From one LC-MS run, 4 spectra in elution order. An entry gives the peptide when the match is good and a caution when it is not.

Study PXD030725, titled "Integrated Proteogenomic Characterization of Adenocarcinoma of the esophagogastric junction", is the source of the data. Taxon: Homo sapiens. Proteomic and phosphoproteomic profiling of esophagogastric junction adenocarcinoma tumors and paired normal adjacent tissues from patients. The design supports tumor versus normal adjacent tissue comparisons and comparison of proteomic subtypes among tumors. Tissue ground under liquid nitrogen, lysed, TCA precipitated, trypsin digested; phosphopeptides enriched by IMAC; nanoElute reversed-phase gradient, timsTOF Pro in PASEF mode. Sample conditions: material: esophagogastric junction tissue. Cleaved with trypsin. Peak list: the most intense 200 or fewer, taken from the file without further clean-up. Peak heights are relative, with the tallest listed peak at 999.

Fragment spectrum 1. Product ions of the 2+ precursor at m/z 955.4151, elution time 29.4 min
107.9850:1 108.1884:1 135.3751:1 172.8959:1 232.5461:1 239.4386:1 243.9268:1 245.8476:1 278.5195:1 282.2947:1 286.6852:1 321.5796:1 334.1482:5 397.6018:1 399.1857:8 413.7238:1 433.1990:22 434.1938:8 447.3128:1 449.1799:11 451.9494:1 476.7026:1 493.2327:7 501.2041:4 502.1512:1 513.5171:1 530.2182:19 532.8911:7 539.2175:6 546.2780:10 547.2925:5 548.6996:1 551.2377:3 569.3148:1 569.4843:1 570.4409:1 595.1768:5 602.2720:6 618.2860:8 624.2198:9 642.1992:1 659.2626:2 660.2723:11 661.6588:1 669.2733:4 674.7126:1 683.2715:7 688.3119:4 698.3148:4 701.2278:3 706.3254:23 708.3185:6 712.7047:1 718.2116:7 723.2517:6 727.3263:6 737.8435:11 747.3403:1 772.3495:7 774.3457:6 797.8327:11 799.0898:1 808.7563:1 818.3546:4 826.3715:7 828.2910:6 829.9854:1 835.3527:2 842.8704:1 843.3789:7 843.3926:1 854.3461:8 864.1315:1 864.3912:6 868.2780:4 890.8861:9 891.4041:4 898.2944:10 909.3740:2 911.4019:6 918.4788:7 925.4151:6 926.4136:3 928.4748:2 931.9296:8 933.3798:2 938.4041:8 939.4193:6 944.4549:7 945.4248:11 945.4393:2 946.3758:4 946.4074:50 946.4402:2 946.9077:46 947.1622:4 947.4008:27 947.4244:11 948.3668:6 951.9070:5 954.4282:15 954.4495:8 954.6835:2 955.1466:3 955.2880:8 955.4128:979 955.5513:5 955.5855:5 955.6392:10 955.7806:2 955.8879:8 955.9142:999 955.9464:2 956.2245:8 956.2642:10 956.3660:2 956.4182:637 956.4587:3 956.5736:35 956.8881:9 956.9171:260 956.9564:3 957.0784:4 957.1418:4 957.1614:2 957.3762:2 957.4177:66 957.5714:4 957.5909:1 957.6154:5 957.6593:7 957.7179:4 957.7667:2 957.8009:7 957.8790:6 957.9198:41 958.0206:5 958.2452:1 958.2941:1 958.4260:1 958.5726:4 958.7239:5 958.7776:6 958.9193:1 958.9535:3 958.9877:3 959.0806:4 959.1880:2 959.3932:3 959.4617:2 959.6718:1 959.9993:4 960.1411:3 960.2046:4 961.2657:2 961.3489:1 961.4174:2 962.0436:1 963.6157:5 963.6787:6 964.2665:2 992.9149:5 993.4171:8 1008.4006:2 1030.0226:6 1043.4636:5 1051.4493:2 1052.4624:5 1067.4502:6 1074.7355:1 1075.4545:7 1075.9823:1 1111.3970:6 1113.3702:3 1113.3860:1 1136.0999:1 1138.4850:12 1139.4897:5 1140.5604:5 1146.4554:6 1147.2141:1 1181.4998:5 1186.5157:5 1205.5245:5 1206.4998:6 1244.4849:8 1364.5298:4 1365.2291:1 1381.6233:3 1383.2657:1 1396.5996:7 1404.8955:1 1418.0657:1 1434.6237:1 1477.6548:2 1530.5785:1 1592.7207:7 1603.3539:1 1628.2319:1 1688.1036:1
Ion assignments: 955.41 -> prec 2+, 946.41 -> prec-H2O 2+, 946.91 -> prec-H2O 2+ iso1, 947.40 -> prec-H2O 2+ iso2, 706.33 -> y6, 433.20 -> y4, 530.22 -> b4, 1138.49 -> y10, 546.28 -> y5, 890.89 -> y15 2+, 772.35 -> b6, 843.38 -> b7, 1075.45 -> b9, 826.37 -> b7-NH3, 1067.45 -> y9, 948.37 -> y8-H2O, 1139.49 -> y10 iso1, 1186.52 -> b10-H2O, 1364.53 -> b11, 835.35 -> y7, 1477.65 -> b12, 659.26 -> b5
Suggested sequence: EREDEIATMEC[Carbamidomethyl]INN[Deamidated]GK (confidence 85%) / EREDEIATMEC[Carbamidomethyl]IN[Deamidated]NGK (confidence 10%)
The peaks do not settle the modification site.
Mods: carbamidomethylation on C11 and deamidation on N14; Backbone bonds with an ion: 9 of 15

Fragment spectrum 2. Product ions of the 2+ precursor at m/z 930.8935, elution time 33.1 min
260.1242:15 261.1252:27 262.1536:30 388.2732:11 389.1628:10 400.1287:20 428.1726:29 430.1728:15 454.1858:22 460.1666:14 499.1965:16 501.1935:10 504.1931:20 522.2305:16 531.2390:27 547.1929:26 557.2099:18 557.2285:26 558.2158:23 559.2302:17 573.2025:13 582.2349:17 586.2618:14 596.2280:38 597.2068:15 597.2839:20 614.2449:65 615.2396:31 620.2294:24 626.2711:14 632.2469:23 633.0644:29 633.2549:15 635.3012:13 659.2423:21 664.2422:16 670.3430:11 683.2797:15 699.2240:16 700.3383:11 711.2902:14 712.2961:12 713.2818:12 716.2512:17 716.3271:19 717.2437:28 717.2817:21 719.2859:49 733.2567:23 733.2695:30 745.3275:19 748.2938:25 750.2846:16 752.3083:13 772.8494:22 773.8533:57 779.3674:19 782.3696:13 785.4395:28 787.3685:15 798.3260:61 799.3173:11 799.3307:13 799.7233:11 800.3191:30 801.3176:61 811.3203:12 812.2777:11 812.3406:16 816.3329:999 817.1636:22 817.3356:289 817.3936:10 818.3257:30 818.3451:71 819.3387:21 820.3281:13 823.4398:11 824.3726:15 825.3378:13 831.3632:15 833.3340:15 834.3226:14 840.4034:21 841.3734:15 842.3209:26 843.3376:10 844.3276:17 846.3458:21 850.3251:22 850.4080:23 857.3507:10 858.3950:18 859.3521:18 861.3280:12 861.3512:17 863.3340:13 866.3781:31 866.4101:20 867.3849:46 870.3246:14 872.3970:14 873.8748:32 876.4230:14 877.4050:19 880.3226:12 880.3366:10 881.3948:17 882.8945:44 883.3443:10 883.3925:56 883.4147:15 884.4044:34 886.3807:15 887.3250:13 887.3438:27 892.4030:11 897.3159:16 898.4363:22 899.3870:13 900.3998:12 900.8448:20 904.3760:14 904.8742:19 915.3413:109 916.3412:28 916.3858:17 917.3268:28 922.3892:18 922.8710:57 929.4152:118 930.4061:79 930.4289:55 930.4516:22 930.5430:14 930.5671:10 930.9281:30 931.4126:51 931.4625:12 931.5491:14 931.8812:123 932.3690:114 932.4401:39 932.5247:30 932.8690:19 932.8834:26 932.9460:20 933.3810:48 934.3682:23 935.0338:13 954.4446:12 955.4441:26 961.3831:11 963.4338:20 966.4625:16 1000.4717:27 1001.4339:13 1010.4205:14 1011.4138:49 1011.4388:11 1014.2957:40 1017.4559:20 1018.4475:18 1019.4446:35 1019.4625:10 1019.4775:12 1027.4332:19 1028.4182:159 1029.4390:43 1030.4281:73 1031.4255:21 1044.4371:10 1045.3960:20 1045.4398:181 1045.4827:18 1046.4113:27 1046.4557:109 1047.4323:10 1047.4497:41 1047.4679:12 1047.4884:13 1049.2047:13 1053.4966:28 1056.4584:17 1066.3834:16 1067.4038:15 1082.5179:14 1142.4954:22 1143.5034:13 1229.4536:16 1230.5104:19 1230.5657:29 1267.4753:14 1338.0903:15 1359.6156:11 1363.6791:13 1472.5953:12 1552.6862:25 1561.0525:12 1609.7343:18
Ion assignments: 816.33 -> y8, 817.34 -> y8 iso1, 1045.44 -> b9, 1028.42 -> b9-NH3, 915.34 -> b8-NH3, 818.35 -> y8 iso2, 614.24 -> y6-H2O, 798.33 -> y8-H2O, 719.29 -> y7, 733.27 -> b6, 428.17 -> int. PSQD, 916.34 -> b8-NH3 iso1, 1000.47 -> y10, 632.25 -> y6, 1142.50 -> b10, 504.19 -> y5, 1017.46 -> a9, 1027.43 -> b9-H2O, 922.39 -> prec-NH3 2+, 716.25 -> b6-NH3, 499.20 -> b4-NH3, 260.12 -> y3, 633.25 -> y6 iso1, 833.33 -> a7, 460.17 -> int. SQDE, 799.33 -> y8-H2O iso1, 1143.50 -> b10 iso1, 1472.60 -> b13, 861.33 -> b7, 799.32 -> y8-NH3, 389.16 -> y4
Suggested sequence: WNNTGC[Carbamidomethyl]QALPSQDEGPS (confidence 90%)
Mods: carbamidomethylation on C6; Backbone bonds with an ion: 8 of 16; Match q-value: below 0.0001

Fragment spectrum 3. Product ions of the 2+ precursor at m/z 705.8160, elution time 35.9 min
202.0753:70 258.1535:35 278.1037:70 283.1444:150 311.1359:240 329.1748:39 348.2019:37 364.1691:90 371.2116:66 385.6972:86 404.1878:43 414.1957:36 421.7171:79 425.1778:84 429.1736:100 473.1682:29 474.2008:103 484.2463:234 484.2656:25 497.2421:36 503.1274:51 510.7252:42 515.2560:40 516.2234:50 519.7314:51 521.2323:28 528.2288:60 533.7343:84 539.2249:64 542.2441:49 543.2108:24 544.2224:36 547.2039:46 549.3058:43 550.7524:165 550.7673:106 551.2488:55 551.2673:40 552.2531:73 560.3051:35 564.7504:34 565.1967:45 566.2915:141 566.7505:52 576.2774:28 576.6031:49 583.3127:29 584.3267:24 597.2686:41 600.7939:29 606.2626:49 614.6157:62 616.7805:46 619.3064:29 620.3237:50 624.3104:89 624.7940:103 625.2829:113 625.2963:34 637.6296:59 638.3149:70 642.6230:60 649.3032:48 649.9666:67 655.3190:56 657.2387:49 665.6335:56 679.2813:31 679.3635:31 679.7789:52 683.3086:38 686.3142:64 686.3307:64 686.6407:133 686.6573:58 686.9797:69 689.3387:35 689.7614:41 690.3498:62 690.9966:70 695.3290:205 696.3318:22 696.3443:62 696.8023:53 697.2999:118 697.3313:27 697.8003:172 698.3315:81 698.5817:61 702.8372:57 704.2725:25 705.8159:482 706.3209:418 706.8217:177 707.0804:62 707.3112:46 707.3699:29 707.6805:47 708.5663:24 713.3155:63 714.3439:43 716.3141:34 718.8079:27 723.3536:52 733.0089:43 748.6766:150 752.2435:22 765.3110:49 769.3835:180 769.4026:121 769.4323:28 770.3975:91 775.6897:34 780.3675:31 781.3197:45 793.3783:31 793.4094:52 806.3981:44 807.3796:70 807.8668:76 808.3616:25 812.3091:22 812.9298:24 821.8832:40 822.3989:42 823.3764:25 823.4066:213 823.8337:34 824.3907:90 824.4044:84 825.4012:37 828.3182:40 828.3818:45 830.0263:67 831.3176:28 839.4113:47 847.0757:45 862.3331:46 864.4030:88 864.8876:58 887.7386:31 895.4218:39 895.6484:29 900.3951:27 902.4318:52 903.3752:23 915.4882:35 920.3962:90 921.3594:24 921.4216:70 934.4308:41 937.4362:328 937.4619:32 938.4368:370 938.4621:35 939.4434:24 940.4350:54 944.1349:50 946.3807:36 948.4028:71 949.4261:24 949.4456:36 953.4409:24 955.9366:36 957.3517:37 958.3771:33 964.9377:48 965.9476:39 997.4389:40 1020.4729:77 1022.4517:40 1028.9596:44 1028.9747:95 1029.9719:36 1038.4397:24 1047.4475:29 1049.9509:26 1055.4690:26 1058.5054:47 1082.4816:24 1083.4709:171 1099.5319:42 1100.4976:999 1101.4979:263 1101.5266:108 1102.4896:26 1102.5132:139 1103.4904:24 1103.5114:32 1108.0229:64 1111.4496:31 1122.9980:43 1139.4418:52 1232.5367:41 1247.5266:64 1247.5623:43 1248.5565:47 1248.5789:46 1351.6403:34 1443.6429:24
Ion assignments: nothing assigned
Suggested sequence: unassigned

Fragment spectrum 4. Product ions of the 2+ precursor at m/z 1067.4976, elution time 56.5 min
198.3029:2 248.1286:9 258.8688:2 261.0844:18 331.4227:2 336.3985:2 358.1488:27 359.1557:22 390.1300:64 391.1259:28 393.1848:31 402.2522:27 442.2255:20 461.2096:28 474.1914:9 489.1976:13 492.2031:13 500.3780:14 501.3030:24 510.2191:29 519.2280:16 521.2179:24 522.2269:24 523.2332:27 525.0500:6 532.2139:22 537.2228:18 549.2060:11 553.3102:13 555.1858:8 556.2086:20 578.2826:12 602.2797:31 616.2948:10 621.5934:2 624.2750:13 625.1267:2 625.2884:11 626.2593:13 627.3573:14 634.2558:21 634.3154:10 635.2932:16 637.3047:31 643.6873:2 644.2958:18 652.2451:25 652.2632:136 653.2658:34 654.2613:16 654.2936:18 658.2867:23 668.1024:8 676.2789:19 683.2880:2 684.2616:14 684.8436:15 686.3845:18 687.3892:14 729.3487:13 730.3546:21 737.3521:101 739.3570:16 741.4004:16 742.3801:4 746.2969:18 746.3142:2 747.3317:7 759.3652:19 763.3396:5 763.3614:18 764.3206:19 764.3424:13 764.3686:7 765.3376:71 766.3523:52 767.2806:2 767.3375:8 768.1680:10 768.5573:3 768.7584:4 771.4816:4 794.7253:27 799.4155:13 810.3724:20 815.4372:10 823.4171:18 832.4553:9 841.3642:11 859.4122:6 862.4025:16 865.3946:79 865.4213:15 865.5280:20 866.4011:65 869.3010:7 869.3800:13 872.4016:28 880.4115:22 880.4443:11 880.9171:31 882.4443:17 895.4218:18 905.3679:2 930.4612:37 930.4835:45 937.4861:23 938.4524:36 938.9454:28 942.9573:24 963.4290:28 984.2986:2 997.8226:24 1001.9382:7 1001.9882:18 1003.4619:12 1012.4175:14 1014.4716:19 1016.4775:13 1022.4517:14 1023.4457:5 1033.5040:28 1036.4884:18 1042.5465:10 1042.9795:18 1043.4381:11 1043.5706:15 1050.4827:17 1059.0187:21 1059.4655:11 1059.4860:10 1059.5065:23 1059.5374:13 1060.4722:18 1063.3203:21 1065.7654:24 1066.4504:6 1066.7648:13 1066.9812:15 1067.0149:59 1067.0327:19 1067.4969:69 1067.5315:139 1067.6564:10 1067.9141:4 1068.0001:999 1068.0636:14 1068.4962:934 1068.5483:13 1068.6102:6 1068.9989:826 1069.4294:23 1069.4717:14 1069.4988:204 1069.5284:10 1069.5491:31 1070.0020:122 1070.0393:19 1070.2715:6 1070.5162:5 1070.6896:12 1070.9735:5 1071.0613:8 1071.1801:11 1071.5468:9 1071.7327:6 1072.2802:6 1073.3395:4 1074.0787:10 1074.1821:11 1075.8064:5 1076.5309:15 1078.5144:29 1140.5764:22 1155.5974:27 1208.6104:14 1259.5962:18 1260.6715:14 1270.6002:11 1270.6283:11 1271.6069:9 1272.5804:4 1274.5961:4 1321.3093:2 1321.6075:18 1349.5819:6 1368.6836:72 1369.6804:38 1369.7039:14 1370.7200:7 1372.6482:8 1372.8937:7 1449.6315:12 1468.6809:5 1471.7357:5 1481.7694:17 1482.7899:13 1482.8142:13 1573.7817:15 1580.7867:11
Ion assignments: 652.26 -> b5, 737.35 -> a6, 1368.68 -> y12, 765.34 -> b6, 390.13 -> b3, 1067.01 -> prec 2+, 1369.68 -> y12 iso1, 653.27 -> b5 iso1, 402.25 -> y3, 634.26 -> b5-H2O, 686.38 -> y6, 1481.77 -> y13, 862.40 -> b7, 741.40 -> y13 2+, 684.84 -> y12 2+, 687.39 -> y6 iso1, 489.20 -> b4, 815.44 -> y7, 1042.55 -> y9, 747.33 -> b6-H2O
Suggested sequence: MEEVYLPDNINEGQVQVR isolated at M+1 (confidence 90%)
Mods: none; Backbone bonds with an ion: 9 of 17